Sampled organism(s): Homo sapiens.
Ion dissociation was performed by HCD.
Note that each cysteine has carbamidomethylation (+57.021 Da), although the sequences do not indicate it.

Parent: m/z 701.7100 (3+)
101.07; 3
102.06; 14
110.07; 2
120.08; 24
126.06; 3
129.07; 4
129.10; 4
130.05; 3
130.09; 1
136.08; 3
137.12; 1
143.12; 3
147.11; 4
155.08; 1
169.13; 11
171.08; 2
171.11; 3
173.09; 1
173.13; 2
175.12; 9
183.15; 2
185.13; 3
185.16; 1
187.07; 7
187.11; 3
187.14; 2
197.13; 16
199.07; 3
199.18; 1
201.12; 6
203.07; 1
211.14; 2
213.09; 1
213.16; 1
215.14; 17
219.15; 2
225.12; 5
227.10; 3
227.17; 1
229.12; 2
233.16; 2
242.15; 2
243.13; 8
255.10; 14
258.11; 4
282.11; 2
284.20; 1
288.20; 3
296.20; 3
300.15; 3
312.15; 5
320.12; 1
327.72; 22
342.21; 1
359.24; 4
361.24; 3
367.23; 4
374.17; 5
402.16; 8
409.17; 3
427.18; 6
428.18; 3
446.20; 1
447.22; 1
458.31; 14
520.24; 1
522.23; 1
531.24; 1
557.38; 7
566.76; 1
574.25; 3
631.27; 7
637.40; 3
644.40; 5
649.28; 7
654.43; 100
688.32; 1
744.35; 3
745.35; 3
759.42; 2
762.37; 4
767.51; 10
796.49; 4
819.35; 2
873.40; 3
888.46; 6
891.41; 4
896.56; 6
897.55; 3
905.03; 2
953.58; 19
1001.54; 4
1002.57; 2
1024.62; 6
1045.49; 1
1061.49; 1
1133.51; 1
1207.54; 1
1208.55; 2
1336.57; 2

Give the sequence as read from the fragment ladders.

Charge 3+ and m/z 701.7100 put the neutral mass of the precursor at 2102.108 Da.

The y ions, taken from the C-terminus, build up from water plus a proton (19.018):
y1 175.12: +156.10 = R
y2 288.20: +113.08 = L/I
y3 359.24: +71.04 = A
y4 458.31: +99.07 = V
y5 557.38: +99.07 = V
y6 654.43: +97.05 = P
y7 767.51: +113.08 = L/I
y8 896.56: +129.05 = E
y9 953.58: +57.02 = G
y10 1024.62: +71.04 = A
Remainder from the last y ion to MH+: 1078.50 = an unassigned stretch

b series from the N-terminal end, starting value H+ (1.007):
b2 243.13: +242.12 = a gap that may be E + L/I, or K + N (this step gives no order)
b? 649.28: +406.15 = an unassigned stretch
b? 762.37: +113.09 = L/I
b? 891.41: +129.04 = E
b? 1207.54: +316.13 = a gap that may be C(+57.02) + R (this step gives no order)

Joining the ladders at b 891.41 and y 1024.62: 188.09 = a gap that may be S + T (this step gives no order)

Together the steps give [242.12 Da][406.15 Da]LE[188.09 Da]AGELPVVALR, with each open stretch written as its mass. I and L are not distinguished.

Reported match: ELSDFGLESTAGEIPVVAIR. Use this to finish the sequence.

The gap of 242.12 is EL, calculated 242.127.
The gap of 406.15 is SDFG, calculated 406.149.
The gap of 188.09 is ST, calculated 188.080.
Peptide mass: 2102.090 Da (calculated).

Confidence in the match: almost certain, 99%
Peak labels:
y6 654.43
immonium F 120.08
y6²⁺ 327.72
y9 953.58
a2 215.14
int. PV 197.13
y4 458.31
a1 102.06
int. PV-CO 169.13
y7 767.51
y1 175.12
b2 243.13
b6-H2O 631.27
int. GE 187.07
b6 649.28
y5 557.38
y10 1024.62
y8 896.56
int. LS 201.12
b4-H2O 427.18
b2-H2O 225.12
b3-H2O 312.15
b8 891.41
b7 762.37
int. AGE 258.11
y3 359.24
int. PVVA 367.23
int. AG 129.07
b5-H2O 574.25
y2 288.20
int. PVV 296.20
b7-H2O 744.35
int. GL 171.11
int. AG-CO 101.07
int. AI 185.13
b8-H2O 873.40
y6-NH3 637.40
int. GL-CO 143.12
int. GLE 300.15
int. LS-CO 173.13
int. IP 211.14
int. IP-CO 183.15
int. SD 203.07
int. TA 173.09
int. FGLE 447.22
int. DFG 320.12
b12 1207.54
y3-NH3 342.21
b10-H2O 1061.49
int. VAI 284.20
int. TA-H2O 155.08